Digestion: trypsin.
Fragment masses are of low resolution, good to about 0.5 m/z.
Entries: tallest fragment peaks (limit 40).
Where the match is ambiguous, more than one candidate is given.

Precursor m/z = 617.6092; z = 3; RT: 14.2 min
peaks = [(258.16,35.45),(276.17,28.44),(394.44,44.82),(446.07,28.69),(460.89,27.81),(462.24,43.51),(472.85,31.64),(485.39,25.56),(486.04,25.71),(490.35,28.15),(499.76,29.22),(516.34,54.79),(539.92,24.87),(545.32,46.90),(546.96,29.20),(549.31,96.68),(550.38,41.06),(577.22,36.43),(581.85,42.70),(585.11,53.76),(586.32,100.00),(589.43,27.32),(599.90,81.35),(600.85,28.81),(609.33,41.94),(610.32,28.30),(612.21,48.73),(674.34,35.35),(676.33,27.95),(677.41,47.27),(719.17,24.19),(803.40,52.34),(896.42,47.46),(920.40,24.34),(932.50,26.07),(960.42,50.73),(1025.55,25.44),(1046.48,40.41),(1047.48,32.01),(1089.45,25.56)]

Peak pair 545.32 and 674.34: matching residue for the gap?
The gap equals 129.02 and corresponds to glutamate (E), which has a residue mass of 129.04.

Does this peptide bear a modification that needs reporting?
No, there is none to report.

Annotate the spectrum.
- 462.24: y(4)
- 549.31: y(5) +S
- 677.41: y(6) +K
- 920.40: y(8) +DQ
- 460.89: y(8)^2
- 589.43: y(10)^2 +EQ
- 545.32: b(5)
- 674.34: b(6) +E
- 1046.48: b(9) +EQD
- 803.40: b(7) or b(14)^2
- 550.38: y(5) iso1
- 1047.48: b(9) iso1

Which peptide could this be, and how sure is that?
RSDGEEEQDQKSESAR (confidence 99%)